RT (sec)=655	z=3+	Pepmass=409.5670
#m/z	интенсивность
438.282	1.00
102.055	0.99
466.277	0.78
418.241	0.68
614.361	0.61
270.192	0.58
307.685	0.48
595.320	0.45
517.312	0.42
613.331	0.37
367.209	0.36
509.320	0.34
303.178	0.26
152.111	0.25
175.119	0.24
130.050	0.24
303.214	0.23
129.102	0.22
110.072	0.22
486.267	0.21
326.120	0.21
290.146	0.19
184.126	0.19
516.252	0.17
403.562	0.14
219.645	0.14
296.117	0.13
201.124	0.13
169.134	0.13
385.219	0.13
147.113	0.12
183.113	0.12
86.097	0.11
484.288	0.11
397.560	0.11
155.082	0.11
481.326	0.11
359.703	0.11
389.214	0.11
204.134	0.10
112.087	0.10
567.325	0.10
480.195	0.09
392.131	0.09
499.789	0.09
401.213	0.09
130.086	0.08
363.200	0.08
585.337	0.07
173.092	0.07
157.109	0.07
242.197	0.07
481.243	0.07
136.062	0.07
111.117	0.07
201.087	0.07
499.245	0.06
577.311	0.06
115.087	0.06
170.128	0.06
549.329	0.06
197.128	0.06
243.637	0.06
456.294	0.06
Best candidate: EVRVEPVDRK
Match probability: 99%
PTMs: none
Chemical formula: C52H91N17O17
Theoretical neutral mass: 1225.6779 Da
Precursor mass error: +1.0 ppm
Precursor neutral mass: 1225.679 Da
Annotated peaks: a1 102.055 | Imm-R-17 112.087 | y1-18 129.102 | y1-17 130.086 | y1 147.113 | y2^2 152.111 | int(PV-28) 169.134 | int(PV) 197.128 | a2 201.124 | y2 303.214 | y5^2 307.685 | y6-18^2 363.200 | b3-18 367.209 | b3 385.219 | y3-17 401.213 | p-18^3 403.562 | y3 418.241 | a4 456.294 | b4-18 466.277 | b4 484.288 | y8^2 499.789 | y4 517.312 | y9^2 549.329 | a5 585.337 | b5-18 595.320 | b5 613.331 | y5 614.361

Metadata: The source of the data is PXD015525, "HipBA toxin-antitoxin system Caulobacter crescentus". Species sampled: Caulobacter vibrioides NA1000. Cells lysed by pressure disruption, TCA/acetone protein precipitation, Lys-C/trypsin digestion, SCX fractionation, Fe-IMAC phosphopeptide enrichment; nano-LC C18 reversed phase, Q Exactive data-dependent MS/MS, positive mode. Protein digestion was performed with trypsin. Recorded with HCD fragmentation (instrument: Q Exactive).